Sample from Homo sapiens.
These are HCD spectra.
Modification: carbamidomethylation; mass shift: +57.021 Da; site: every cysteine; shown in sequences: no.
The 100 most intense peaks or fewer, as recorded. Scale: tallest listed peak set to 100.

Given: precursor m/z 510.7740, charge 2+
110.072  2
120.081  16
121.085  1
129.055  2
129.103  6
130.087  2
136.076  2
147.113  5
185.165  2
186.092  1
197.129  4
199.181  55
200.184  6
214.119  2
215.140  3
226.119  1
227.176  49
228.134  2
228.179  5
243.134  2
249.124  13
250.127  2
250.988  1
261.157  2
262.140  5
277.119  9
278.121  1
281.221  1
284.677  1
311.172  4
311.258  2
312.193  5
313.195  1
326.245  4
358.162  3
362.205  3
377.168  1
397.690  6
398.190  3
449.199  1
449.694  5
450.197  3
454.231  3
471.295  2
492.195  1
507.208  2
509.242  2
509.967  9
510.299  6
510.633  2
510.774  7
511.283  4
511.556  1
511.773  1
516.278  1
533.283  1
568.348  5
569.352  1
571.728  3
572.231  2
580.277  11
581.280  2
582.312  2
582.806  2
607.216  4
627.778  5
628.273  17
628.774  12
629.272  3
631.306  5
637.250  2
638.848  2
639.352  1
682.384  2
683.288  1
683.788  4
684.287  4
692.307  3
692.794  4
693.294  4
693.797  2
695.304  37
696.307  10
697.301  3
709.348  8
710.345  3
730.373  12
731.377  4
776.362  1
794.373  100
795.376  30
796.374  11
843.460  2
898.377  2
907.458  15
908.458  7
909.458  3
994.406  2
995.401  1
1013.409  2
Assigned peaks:
* 794.373 = y7
* 199.181 = a2
* 227.176 = b2
* 695.304 = y6
* 795.376 = y7 iso1
* 907.458 = y8
* 730.373 = y7-CH4SO
* 796.374 = y7 iso2
* 580.277 = y5
* 696.307 = y6 iso1
* 510.774 = parent++
* 908.458 = y8 iso1
* 129.103 = y1-H2O
* 397.690 = y7++
* 200.184 = a2 iso1
* 228.179 = b2 iso1
* 147.113 = y1
* 631.306 = y6-CH4SO
* 326.245 = b3
* 731.377 = y7-CH4SO iso1
* 454.231 = y8++
* 909.458 = y8 iso2
* 362.205 = y3
* 398.190 = y7++ iso1
* 581.280 = y5 iso1
* 843.460 = y8-CH4SO
* 130.087 = y1-NH3
* 776.362 = y7-H2O
* 516.278 = y5-CH4SO
Putative IDs:
1. ILVDAM(ox)SQK, probability 99%
Modifications: oxidation on M6
Intensity explained: 63%
Species: Homo sapiens
Neutral mass: 1019.533 Da